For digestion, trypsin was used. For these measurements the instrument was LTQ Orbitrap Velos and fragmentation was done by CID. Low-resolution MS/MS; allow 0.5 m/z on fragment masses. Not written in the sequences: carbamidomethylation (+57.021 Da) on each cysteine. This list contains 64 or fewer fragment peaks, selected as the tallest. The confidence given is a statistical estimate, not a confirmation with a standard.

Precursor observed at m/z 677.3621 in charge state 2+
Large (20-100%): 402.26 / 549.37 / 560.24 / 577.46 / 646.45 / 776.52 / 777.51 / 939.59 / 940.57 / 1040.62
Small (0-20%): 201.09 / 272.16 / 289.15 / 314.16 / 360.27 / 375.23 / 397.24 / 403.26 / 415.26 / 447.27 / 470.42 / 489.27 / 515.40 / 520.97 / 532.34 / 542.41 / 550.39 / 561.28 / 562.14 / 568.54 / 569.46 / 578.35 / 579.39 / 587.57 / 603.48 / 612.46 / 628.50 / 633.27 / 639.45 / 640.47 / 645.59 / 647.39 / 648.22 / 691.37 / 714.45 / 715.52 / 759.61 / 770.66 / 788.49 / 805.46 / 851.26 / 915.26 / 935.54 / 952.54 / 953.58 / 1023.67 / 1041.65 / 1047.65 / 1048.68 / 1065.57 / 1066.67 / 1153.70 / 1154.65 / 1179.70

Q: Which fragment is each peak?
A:
289.15  y2
402.26  y3
549.37  y4
776.52  y6
939.59  y7
470.42  y7++
1040.62  y8
520.97  y8++
1153.70  y9
577.46  y9++
201.09  b2
314.16  b3
415.26  b4
578.35  b5
691.37  b6
805.46  b7
952.54  b8
1065.57  b9
1179.70  b10
272.16  y2-NH3
532.34  y4-NH3
646.45  y5-NH3
1023.67  y8-NH3
568.54  y9-H2O++
397.24  b4-H2O
560.24  b5-H2O
788.49  b7-NH3
935.54  b8-NH3
1047.65  b9-H2O
403.26  y3 iso1
550.39  y4 iso1
561.28  b5-H2O iso1
579.39  b5 iso1
647.39  y5-NH3 iso1
777.51  y6 iso1
940.57  y7 iso1
953.58  b8 iso1
1041.65  y8 iso1
1066.67  b9 iso1
1154.65  y9 iso1

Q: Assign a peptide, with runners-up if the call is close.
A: AEITYLNFINR
Confidence: 99%

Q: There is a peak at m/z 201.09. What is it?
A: At m/z 201.09: b2, corresponding to the first 2 residues (AE), charge 1+.

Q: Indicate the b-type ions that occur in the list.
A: b2, b3, b4, b5, b6, b7, b8, b9 and b10.

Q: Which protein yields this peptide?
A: Lipoprotein (mhp695, Q5ZZL3, Mesomycoplasma hyopneumoniae), residues 110 to 120.

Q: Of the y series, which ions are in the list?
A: y2, y3, y4, y6, y7, y8 and y9.